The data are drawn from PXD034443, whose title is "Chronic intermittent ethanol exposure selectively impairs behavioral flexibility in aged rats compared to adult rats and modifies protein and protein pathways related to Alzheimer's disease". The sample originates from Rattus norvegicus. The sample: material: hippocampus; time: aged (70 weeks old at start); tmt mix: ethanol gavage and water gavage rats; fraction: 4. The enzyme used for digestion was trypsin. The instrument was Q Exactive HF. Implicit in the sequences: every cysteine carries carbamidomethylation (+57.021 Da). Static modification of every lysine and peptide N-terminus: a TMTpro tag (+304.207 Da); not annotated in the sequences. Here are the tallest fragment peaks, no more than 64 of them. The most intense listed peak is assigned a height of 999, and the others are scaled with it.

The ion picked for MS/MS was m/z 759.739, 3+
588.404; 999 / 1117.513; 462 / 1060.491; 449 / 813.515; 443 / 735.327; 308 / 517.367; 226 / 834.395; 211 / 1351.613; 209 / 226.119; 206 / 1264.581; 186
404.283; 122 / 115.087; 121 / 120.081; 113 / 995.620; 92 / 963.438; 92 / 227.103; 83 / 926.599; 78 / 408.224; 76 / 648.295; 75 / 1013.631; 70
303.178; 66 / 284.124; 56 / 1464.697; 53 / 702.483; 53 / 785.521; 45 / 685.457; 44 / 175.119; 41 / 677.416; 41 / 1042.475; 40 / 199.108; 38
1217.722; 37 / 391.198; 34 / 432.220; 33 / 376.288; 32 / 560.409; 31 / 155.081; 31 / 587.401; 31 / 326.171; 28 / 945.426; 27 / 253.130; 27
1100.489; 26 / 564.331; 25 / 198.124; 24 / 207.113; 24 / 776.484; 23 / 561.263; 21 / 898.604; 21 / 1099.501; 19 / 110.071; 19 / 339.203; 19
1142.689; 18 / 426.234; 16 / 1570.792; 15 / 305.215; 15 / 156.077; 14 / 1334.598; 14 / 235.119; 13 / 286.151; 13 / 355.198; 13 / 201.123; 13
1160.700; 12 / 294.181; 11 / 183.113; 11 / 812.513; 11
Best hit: VLAPQISFGPEVSSEEQR - 99%
Modifications: only the fixed ones
Matched intensity: 91%
Bonds covered: 17 of 17
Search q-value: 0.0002
Observed mass: 2276.195 Da
Order not shown by the fragments: none
Peak assignments:
588.404; 999 (b3) / 1117.513; 462 (y10) / 1060.491; 449 (y9) / 813.515; 443 (b5) / 735.327; 308 (y6) / 517.367; 226 (b2) / 834.395; 211 (y7) / 1351.613; 209 (y12) / 226.119; 206 (int. PQ) / 1264.581; 186 (y11)
404.283; 122 (b1) / 115.087; 121 (n/a) / 120.081; 113 (immonium F) / 995.620; 92 (b7-H2O) / 963.438; 92 (y8) / 227.103; 83 (int. PE) / 926.599; 78 (b6) / 408.224; 76 (n/a) / 648.295; 75 (y5) / 1013.631; 70 (b7)
303.178; 66 (y2) / 284.124; 56 (int. GPE) / 1464.697; 53 (y13) / 702.483; 53 (n/a) / 785.521; 45 (a5) / 685.457; 44 (b4) / 175.119; 41 (y1) / 677.416; 41 (n/a) / 1042.475; 40 (y9-H2O) / 199.108; 38 (int. PE-CO)
1217.722; 37 (b9) / 391.198; 34 (n/a) / 432.220; 33 (y3) / 376.288; 32 (a1) / 560.409; 31 (a3) / 155.081; 31 (int. GP) / 587.401; 31 (n/a) / 326.171; 28 (int. PEV) / 945.426; 27 (y8-H2O) / 253.130; 27 (n/a)
1100.489; 26 (y10-NH3) / 564.331; 25 (n/a) / 198.124; 24 (int. PQ-CO) / 207.113; 24 (n/a) / 776.484; 23 (n/a) / 561.263; 21 (y4) / 898.604; 21 (a6) / 1099.501; 19 (y10-H2O) / 110.071; 19 (n/a) / 339.203; 19 (int. PQI)
1142.689; 18 (b8-H2O) / 426.234; 16 (int. PQIS) / 1570.792; 15 (n/a) / 305.215; 15 (cleaved tag) / 156.077; 14 (n/a) / 1334.598; 14 (y12-NH3) / 235.119; 13 (n/a) / 286.151; 13 (y2-NH3) / 355.198; 13 (n/a) / 201.123; 13 (int. IS)
1160.700; 12 (b8) / 294.181; 11 (n/a) / 183.113; 11 (int. IS-H2O) / 812.513; 11 (n/a)